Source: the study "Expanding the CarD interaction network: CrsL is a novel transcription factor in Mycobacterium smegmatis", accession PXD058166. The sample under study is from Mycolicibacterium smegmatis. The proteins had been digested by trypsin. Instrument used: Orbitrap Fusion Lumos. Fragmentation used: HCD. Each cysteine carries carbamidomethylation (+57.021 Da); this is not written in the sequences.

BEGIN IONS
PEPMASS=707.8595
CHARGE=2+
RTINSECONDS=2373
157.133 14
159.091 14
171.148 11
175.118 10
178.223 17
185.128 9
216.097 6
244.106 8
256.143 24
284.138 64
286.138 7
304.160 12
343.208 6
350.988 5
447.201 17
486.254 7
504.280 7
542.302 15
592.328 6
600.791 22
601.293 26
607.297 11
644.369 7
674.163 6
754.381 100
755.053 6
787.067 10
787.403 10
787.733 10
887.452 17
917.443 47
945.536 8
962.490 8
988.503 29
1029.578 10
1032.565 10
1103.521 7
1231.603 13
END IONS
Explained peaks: {"y1 +R": 175.12, "y3 +PA": 343.21, "y5 +AQ": 542.30, "y7 +PD": 754.38, "y8 +Y": 917.44, "y9 +W": 1103.52, "y10++ +P": 600.79, "int. PWY": 447.20, "imm(W)": 159.09, "y10++ isotope": 601.29}
Putative peptide: LTPWYPDAQPAR
P(correct): 99%
Modified residues: none
Formula: C66H95N17O18
Calculated monoisotopic mass: 1413.7041 Da
Precursor error: +0.2 ppm
Share of listed intensity explained: 43%
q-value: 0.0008
Source protein: Integral membrane indolylacetylinositol arabinosyltransferase EmbC (embC, I7FMU5)
Protein positions: 1043-1054
Protein's organism: Mycolicibacterium smegmatis
Measured neutral mass: 1413.704 Da
Apparently also in the isolation window: ALGWTNEQIVER [z=2] - b2 185.13, y2 304.16, y5 644.37, y7 887.45, y8 988.50, y10 1231.60